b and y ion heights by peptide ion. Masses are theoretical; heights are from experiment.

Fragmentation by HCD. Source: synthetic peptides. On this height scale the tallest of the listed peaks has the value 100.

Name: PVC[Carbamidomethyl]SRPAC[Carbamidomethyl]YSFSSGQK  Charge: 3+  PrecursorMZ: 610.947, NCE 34
147.113 Th / 24 y1 | 197.128 Th / 23 b2 | 275.171 Th / 5 y2 | 300.650 Th / 3 b5(2+) | 332.193 Th / 9 y3
357.159 Th / 3 b3 | 384.695 Th / 1 b7(2+) | 419.225 Th / 11 y4 | 464.710 Th / 8 b8(2+) | 506.257 Th / 12 y5
589.758 Th / 5 b10(2+) | 600.292 Th / 4 b5 | 616.274 Th / 1 y11(2+) | 653.325 Th / 9 y6 | 663.292 Th / 2 b11(2+)
694.325 Th / 3 y12(2+) | 737.841 Th / 18 y13(2+) | 740.357 Th / 13 y7 | 768.382 Th / 2 b7 | 817.856 Th / 100 y14(2+)
867.390 Th / 53 y15(2+) | 903.421 Th / 6 y8 | 928.413 Th / 2 b8 | 1063.451 Th / 4 y9 | 1091.476 Th / 2 b9
1178.508 Th / 4 b10 | 1231.541 Th / 7 y11

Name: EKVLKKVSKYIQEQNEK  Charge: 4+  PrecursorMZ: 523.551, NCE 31
147.113 Th / 49 y1 | 258.145 Th / 21 b2 | 276.155 Th / 13 y2 | 357.213 Th / 18 b3 | 363.747 Th / 4 b6(2+)
388.183 Th / 6 y6(2+) | 390.198 Th / 25 y3 | 413.281 Th / 5 b7(2+) | 439.615 Th / 11 b11(3+) | 444.725 Th / 5 y7(2+)
470.297 Th / 13 b4 | 498.603 Th / 41 y12(3+) | 518.257 Th / 42 y4 | 525.315 Th / 8 b13(3+) | 541.302 Th / 29 y13(3+)
578.996 Th / 38 y14(3+) | 590.304 Th / 20 y9(2+) | 598.392 Th / 5 b5 | 602.377 Th / 4 b10(2+) | 606.016 Th / 7 b15(3+)
612.019 Th / 100 y15(3+) | 633.820 Th / 58 y10(2+) | 647.299 Th / 82 y5 | 649.030 Th / 9 b16(3+) | 654.718 Th / 19 y16(3+)
658.919 Th / 10 b11(2+) | 683.354 Th / 87 y11(2+) | 722.948 Th / 6 b12(2+) | 747.402 Th / 49 y12(2+) | 775.358 Th / 54 y6
787.469 Th / 5 b13(2+) | 811.449 Th / 11 y13(2+) | 888.442 Th / 17 y7 | 908.520 Th / 4 b15(2+) | 1051.505 Th / 15 y8

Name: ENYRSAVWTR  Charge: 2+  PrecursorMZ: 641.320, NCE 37
175.119 Th / 97 y1 | 244.093 Th / 28 b2 | 276.167 Th / 22 y2 | 407.156 Th / 1 b3 | 438.246 Th / 4 y7(2+)
462.246 Th / 37 y3 | 503.741 Th / 1 b8(2+) | 519.778 Th / 13 y8(2+) | 554.265 Th / 1 b9(2+) | 561.314 Th / 27 y4
563.257 Th / 15 b4 | 576.799 Th / 59 y9(2+) | 650.289 Th / 6 b5 | 719.383 Th / 100 y6 | 721.326 Th / 20 b6
820.395 Th / 62 b7 | 1006.474 Th / 26 b8 | 1107.522 Th / 10 b9

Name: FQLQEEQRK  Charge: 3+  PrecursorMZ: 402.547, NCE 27
147.113 Th / 3 y1 | 216.140 Th / 1 y3(2+) | 276.134 Th / 20 b2 | 280.661 Th / 2 y4(2+) | 303.214 Th / 3 y2
345.182 Th / 3 y5(2+) | 389.218 Th / 2 b3 | 409.212 Th / 17 y6(2+) | 431.272 Th / 11 y3 | 465.754 Th / 100 y7(2+)
517.277 Th / 1 b4 | 529.783 Th / 27 y8(2+) | 560.315 Th / 11 y4 | 646.320 Th / 1 b5 | 689.358 Th / 29 y5
817.416 Th / 9 y6 | 930.500 Th / 1 y7

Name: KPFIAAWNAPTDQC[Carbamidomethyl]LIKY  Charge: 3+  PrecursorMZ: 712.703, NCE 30
182.081 Th / 14 y1 | 226.155 Th / 13 b2 | 310.176 Th / 97 y2 | 407.734 Th / 6 b7(2+) | 423.260 Th / 13 y3
464.756 Th / 17 b8(2+) | 470.234 Th / 7 y7(2+) | 486.307 Th / 16 b4 | 500.274 Th / 25 b9(2+) | 520.758 Th / 7 y8(2+)
557.345 Th / 23 b5 | 569.284 Th / 57 y9(2+) | 599.324 Th / 8 b11(2+) | 628.382 Th / 89 b6 | 696.375 Th / 18 y5
814.461 Th / 69 b7 | 824.433 Th / 17 y6 | 928.504 Th / 70 b8 | 939.460 Th / 29 y7 | 999.541 Th / 45 b9
1040.508 Th / 30 y8 | 1137.561 Th / 100 y9 | 1208.598 Th / 12 y10

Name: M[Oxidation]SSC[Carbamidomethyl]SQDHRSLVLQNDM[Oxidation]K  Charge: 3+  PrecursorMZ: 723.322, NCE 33
147.113 Th / 68 y1 | 235.075 Th / 89 b2 | 294.148 Th / 100 y2 | 322.107 Th / 16 b3 | 409.175 Th / 23 y3
523.218 Th / 25 y4 | 553.211 Th / 10 b9(2+) | 596.727 Th / 8 b10(2+) | 610.327 Th / 21 y10(2+) | 651.277 Th / 26 y5
653.269 Th / 24 b11(2+) | 678.856 Th / 66 y11(2+) | 702.803 Th / 19 b12(2+) | 736.370 Th / 12 y12(2+) | 759.345 Th / 17 b13(2+)
764.361 Th / 28 y6 | 800.399 Th / 20 y13(2+) | 843.915 Th / 27 y14(2+) | 863.429 Th / 18 y7 | 923.930 Th / 22 y15(2+)
937.910 Th / 26 b16(2+) | 967.446 Th / 37 y16(2+) | 1010.962 Th / 18 y17(2+) | 1063.545 Th / 39 y9

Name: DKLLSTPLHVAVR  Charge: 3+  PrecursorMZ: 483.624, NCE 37
175.119 Th / 28 y1 | 244.129 Th / 28 b2 | 274.187 Th / 4 y2 | 291.180 Th / 48 y5(2+) | 345.224 Th / 37 y3
347.722 Th / 10 y6(2+) | 357.213 Th / 21 b3 | 396.248 Th / 52 y7(2+) | 444.293 Th / 65 y4 | 446.772 Th / 14 y8(2+)
470.297 Th / 3 b4 | 490.288 Th / 4 y9(2+) | 546.830 Th / 8 y10(2+) | 581.352 Th / 66 y5 | 694.436 Th / 25 y6
791.489 Th / 100 y7 | 892.536 Th / 13 y8 | 979.568 Th / 43 y9

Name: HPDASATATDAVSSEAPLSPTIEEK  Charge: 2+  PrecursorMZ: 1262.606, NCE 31
147.113 Th / 6 y1 | 235.119 Th / 84 b2 | 276.155 Th / 14 y2 | 350.146 Th / 9 b3 | 405.198 Th / 18 y3
421.183 Th / 9 b4 | 508.215 Th / 8 b5 | 518.282 Th / 13 y4 | 569.262 Th / 4 b12(2+) | 579.252 Th / 8 b6
612.778 Th / 3 b13(2+) | 619.330 Th / 3 y5 | 680.300 Th / 7 b7 | 716.383 Th / 100 y6 | 751.337 Th / 10 b8
803.415 Th / 39 y7 | 804.860 Th / 2 b17(2+) | 852.385 Th / 7 b9 | 916.499 Th / 5 y8 | 967.412 Th / 19 b10
1013.551 Th / 83 y9 | 1038.449 Th / 13 b11 | 1084.589 Th / 26 y10 | 1137.517 Th / 27 b12 | 1194.077 Th / 11 y24(2+)
1213.631 Th / 5 y11 | 1224.549 Th / 6 b13 | 1300.663 Th / 12 y12 | 1311.581 Th / 3 b14 | 1387.695 Th / 30 y13
1440.624 Th / 14 b15 | 1486.764 Th / 7 y14 | 1511.661 Th / 36 b16 | 1557.801 Th / 15 y15 | 1672.828 Th / 5 y16
1721.798 Th / 6 b18 | 1808.830 Th / 10 b19 | 1844.912 Th / 2 y18 | 1945.960 Th / 3 y19

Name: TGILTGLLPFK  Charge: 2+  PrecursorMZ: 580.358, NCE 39
147.113 Th / 26 y1 | 159.076 Th / 14 b2 | 272.160 Th / 44 b3 | 294.181 Th / 18 y2 | 385.245 Th / 11 b4
391.234 Th / 100 y3 | 504.318 Th / 13 y4 | 674.424 Th / 10 y6 | 775.471 Th / 21 y7 | 888.555 Th / 12 y8

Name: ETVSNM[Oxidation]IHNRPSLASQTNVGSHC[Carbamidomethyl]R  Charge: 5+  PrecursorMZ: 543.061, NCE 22
175.119 Th / 5 y1 | 231.098 Th / 28 b2 | 236.608 Th / 6 y3(2+) | 280.124 Th / 6 y4(2+) | 308.635 Th / 25 y5(2+)
310.812 Th / 3 y8(3+) | 335.150 Th / 6 y2 | 358.169 Th / 22 y6(2+) | 382.509 Th / 16 y10(3+) | 400.193 Th / 10 b10(3+)
406.188 Th / 4 y11(3+) | 415.190 Th / 21 y7(2+) | 465.714 Th / 60 y8(2+) | 472.209 Th / 12 y3 | 499.249 Th / 5 b13(3+)
505.244 Th / 8 y14(3+) | 521.735 Th / 8 b9(2+) | 529.743 Th / 18 y9(2+) | 551.939 Th / 5 b15(3+) | 557.278 Th / 6 y15(3+)
559.241 Th / 20 y4 | 573.259 Th / 36 y10(2+) | 595.292 Th / 23 y16(3+) | 608.778 Th / 10 y11(2+) | 616.262 Th / 100 y5
640.978 Th / 30 y17(3+) | 678.673 Th / 8 y18(3+) | 715.330 Th / 24 y6 | 727.685 Th / 6 y19(3+) | 757.362 Th / 13 y14(2+)
794.710 Th / 11 y21(3+) | 829.373 Th / 5 y7 | 835.413 Th / 9 y15(2+)

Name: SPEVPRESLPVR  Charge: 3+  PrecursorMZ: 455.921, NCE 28
175.119 Th / 9 y1 | 185.092 Th / 10 b2 | 186.124 Th / 3 y3(2+) | 314.135 Th / 7 b3 | 371.240 Th / 5 y3
413.203 Th / 2 b4 | 428.754 Th / 1 y7(2+) | 441.719 Th / 1 b8(2+) | 477.280 Th / 42 y8(2+) | 498.261 Th / 1 b9(2+)
526.814 Th / 39 y9(2+) | 571.356 Th / 1 y5 | 591.336 Th / 100 y10(2+) | 596.322 Th / 2 b11(2+) | 639.862 Th / 23 y11(2+)
700.399 Th / 3 y6